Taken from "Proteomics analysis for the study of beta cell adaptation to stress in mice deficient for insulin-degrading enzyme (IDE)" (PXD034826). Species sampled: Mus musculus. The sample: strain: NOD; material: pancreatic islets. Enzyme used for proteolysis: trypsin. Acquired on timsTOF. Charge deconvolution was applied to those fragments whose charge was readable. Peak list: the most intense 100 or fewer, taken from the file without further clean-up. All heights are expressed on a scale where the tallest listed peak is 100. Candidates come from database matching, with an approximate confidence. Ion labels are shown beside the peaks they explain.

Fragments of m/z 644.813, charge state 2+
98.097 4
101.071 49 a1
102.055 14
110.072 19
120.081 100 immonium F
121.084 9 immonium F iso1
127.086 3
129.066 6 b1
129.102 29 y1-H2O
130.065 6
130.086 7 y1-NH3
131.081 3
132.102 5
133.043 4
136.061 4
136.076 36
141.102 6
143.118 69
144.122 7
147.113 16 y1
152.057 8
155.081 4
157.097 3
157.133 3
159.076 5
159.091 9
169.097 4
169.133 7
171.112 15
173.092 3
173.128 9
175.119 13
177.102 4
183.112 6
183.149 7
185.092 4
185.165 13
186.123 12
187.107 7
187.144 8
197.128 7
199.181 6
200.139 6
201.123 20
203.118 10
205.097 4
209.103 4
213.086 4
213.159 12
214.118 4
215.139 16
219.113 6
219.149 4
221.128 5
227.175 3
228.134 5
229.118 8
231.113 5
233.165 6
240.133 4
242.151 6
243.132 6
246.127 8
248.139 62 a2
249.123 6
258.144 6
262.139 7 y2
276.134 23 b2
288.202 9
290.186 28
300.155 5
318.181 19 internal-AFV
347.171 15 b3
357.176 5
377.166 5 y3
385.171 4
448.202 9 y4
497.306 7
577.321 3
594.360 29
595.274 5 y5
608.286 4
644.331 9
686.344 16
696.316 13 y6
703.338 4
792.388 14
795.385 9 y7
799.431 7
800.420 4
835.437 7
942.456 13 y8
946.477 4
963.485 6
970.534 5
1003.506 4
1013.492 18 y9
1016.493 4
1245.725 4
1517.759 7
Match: [+57.0215]-AFAFVTFADDK - 85%
Modifications: carbamidomethylation on the N-terminus; Calculated monoisotopic mass: 1287.6136 Da; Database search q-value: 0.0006; Protein's organism: Mus musculus; Observed mass: 1287.611 Da